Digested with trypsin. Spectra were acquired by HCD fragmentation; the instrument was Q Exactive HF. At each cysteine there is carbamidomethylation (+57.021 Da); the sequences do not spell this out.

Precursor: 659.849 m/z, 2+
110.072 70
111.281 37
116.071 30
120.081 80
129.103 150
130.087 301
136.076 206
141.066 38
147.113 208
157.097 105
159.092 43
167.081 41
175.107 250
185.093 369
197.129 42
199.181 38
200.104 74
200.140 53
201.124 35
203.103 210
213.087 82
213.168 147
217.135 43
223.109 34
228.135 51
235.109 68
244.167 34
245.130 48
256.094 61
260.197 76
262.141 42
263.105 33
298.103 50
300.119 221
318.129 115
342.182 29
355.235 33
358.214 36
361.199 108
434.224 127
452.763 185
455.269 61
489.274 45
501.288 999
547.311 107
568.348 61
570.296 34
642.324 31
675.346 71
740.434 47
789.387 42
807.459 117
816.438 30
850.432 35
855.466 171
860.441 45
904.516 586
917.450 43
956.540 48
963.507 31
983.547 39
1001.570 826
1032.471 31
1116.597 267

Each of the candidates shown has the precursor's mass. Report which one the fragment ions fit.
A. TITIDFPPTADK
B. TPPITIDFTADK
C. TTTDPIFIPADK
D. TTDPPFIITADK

D. The b and y ions that match come to 3 for A, 3 for B, 4 for C and 12 for D.

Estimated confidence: 99%
Peak identities: 120.08 is immonium F; 129.10 is y_1-H2O+; 130.09 is y_1-NH3+; 147.11 is y_1+; 175.11 is a_2+; 185.09 is b_2-H2O+; 203.10 is b_2+; 213.09 is DP internal; 217.14 is PF-CO internal; 245.13 is PF internal; 262.14 is y_2+; 300.12 is b_3-H2O+; 318.13 is b_3+; 342.18 is PPF internal; 358.21 is PFI internal; 434.22 is y_4+; 452.76 is y_8++; 455.27 is PPFI internal; 501.29 is y_9++; 547.31 is y_5+; 568.35 is PPFII internal; 807.46 is y_7+; 904.52 is y_8+; 983.55 is y_9-H2O+; 1001.57 is y_9+; 1116.60 is y_10+